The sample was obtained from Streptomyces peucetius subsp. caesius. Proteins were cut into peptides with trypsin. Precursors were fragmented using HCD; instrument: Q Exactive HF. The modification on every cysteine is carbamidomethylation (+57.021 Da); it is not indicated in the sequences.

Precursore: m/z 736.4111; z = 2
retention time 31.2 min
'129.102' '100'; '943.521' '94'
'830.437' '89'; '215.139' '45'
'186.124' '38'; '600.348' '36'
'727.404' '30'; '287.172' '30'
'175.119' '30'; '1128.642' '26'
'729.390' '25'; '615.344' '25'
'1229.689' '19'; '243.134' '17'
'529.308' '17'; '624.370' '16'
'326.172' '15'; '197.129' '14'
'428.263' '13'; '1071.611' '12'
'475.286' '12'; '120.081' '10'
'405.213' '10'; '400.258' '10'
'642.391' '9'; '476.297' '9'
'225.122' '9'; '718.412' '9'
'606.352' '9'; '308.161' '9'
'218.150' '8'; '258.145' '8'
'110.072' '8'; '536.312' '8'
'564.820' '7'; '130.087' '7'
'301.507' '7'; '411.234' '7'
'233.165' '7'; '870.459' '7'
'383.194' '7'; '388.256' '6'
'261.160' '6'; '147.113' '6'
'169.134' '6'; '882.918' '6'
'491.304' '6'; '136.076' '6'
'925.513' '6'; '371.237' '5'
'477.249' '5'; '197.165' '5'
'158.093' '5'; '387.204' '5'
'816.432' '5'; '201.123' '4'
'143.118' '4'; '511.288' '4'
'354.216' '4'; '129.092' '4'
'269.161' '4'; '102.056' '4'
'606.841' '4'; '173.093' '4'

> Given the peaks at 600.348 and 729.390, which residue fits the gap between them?
Taking the difference yields 129.042, in agreement with glutamate (E), residue mass 129.043.

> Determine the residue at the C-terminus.
Arginine, i.e. R.

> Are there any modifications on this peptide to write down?
No.

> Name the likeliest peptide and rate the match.
ELTGKLTEATGPVR
Match probability: 99%

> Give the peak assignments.
102.06 = a1; 158.09 = y1-NH3; 169.13 = int(PV-CO); 173.09 = int(AT); 175.12 = y1; 186.12 = int(GK); 197.13 = int(PV); 215.14 = a2; 225.12 = b2-H2O; 243.13 = b2; 269.16 = int(TGK-H2O); 287.17 = int(TGK); 326.17 = b3-H2O; 354.22 = y3-NH3; 371.24 = y3; 383.19 = b4-H2O; 400.26 = int(LTGK); 411.23 = y4-NH3; 428.26 = y4; 511.29 = b5-H2O; 529.31 = b5; 536.31 = y10 2+; 564.82 = y11 2+; 600.35 = y6; 606.35 = y12-H2O 2+; 606.84 = y12-NH3 2+; 615.34 = y12 2+; 624.37 = b6-H2O; 642.39 = b6; 727.40 = p-H2O 2+; 729.39 = y7; 830.44 = y8; 925.51 = b9-H2O; 943.52 = b9; 1071.61 = y10; 1128.64 = y11; 1229.69 = y12

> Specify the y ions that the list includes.
y1, y3, y4, y6, y7, y8, y10, y11 and y12.